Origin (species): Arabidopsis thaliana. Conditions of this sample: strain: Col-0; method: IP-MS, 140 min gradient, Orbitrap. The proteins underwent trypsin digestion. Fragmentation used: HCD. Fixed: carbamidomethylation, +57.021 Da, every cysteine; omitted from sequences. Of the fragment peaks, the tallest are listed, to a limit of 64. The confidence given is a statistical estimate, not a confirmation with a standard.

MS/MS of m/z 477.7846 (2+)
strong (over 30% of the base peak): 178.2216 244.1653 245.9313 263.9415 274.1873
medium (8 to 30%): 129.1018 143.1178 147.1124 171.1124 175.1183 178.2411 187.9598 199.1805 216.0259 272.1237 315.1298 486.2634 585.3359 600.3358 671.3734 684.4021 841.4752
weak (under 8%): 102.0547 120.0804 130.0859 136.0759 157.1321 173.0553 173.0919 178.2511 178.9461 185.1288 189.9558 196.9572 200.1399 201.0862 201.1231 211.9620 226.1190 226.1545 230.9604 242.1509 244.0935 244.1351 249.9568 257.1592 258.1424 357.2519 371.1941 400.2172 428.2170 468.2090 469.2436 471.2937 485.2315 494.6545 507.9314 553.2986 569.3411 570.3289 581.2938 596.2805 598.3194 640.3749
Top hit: IGIAENIPK
Probability correct: 0.99
Close rivals: none
Modified residues: none
Calculated mass: 953.5546 Da
Precursor neutral mass: 953.555 Da
Fragment annotation: 244.1653 [y2], 315.1298 [AEN internal], 841.4752 [y8], 671.3734 [y6], 129.1018 [y1-H2O], 171.1124 [b2], 147.1124 [y1], 143.1178 [a2], 600.3358 [y5], 581.2938 [b6-NH3], 428.2170 [IAEN internal], 130.0859 [y1-NH3], 471.2937 [y4], 570.3289 [a6], 598.3194 [b6], 242.1509 [GIA internal], 226.1545 [y2-H2O], 102.0547 [immonium E], 357.2519 [y3]
Likely also present: DGVVVPDVR (2+, m/z 478.26): 173.0553 [b2], 175.1183 [y1], 272.1237 [b3], 274.1873 [y2], 371.1941 [b4], 486.2634 [y4], 585.3359 [y5], 684.4021 [y6]